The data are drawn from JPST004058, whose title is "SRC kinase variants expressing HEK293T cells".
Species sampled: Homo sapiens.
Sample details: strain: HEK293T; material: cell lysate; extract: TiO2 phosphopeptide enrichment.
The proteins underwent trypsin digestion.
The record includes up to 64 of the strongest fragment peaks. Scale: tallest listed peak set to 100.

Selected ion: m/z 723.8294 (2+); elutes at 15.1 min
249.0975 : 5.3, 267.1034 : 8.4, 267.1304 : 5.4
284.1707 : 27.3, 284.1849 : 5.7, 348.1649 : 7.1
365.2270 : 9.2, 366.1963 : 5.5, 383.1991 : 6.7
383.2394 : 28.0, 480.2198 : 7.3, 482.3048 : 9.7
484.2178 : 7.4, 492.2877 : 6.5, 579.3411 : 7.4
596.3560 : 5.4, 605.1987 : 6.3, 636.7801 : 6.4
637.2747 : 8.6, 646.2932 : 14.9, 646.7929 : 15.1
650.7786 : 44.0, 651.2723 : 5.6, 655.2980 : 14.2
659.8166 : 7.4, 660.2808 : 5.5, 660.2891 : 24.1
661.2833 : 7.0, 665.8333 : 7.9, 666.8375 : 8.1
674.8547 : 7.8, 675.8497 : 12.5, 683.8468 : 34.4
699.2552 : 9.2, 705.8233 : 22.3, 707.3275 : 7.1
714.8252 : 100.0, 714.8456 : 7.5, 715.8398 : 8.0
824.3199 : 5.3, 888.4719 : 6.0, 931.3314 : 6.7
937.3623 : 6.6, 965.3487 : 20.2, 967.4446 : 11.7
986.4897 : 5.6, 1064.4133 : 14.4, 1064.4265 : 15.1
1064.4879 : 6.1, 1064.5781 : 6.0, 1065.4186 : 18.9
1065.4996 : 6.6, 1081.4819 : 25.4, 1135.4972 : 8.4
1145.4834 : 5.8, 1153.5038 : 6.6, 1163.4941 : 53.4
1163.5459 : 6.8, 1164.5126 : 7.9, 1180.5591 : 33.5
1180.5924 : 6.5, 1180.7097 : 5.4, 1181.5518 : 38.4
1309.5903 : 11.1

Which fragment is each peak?
b2-H2O at 249.10, y2 at 284.17, b3-H2O at 348.16, y3-H2O at 365.23, y3 at 383.24, b4 at 480.22, y4 at 482.30, y7²⁺ at 484.22, y5 at 596.36, y10-H2O²⁺ at 646.29, y10-NH3²⁺ at 646.79, b10²⁺ at 650.78, y10²⁺ at 655.30, p-H3PO4²⁺ at 674.85, p-H2O²⁺ at 714.83, b7 at 965.35, y7 at 967.44, b8 at 1064.41, y8 at 1081.48, a9 at 1135.50, b9-H2O at 1145.48, b9 at 1163.49, y9-NH3 at 1163.55, y9 at 1180.56, y10 at 1309.59

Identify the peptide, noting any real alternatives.
HEVNY(+79.97)QNVVHK (confidence 0.99)

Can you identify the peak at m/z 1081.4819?
The ion y8 accounts for m/z 1081.4819: the last 8 residues (NYQNVVHK), charge 1+.

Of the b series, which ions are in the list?
b4, b7, b8, b9 and b10.

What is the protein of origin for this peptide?
Zinc finger MYM-type protein 4 (ZMYM4, Q5VZL5), residues 455 to 465.